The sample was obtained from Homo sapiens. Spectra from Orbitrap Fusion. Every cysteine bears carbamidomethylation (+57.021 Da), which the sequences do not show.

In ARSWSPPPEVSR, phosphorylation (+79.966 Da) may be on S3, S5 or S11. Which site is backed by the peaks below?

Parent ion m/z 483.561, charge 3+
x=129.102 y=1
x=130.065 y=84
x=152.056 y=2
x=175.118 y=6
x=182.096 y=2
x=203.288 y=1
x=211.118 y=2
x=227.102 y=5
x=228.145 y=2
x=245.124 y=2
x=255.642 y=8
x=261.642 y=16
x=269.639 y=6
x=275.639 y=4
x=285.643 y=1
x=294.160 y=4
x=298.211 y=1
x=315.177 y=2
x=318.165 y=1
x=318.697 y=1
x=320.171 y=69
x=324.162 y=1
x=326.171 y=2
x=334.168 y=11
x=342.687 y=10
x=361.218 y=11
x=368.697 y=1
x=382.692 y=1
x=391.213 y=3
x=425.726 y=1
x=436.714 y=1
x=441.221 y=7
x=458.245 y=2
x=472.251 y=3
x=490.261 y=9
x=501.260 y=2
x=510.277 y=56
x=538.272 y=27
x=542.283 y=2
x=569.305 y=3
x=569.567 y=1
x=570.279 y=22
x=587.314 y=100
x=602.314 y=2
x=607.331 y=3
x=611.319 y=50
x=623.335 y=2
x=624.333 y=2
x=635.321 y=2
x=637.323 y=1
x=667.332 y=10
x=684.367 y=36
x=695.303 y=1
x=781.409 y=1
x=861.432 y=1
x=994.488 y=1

The modification lies on S5, hence ARSWS[Phospho]PPPEVSR. The modification must be on S5, not on S3, to fit b3 at 315.177 and b4 at 501.260. With the modification on S5 there is a fit to y3 at 361.218, y5 at 587.314 and y6 at 684.367; with it on S11 there is not.

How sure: 99%
Matched peaks:
- y1, 175.118
- y3, 361.218
- y4, 490.261
- y5, 587.314
- y5++, 294.160
- y6, 684.367
- y6++, 342.687
- y7++, 391.213
- b2, 228.145
- b3, 315.177
- b4, 501.260
- y2-NH3, 245.124
- y4-H2O, 472.251
- y5-H2O, 569.305
- y8-H3PO4++, 425.726
- b2-NH3, 211.118
- b5-H3PO4, 570.279
- b5-H3PO4++, 285.643
- b6-H3PO4, 667.332
- b6-H3PO4++, 334.168
- b7-H3PO4++, 382.692
- b8-H3PO4, 861.432
- internal-PEV, 326.171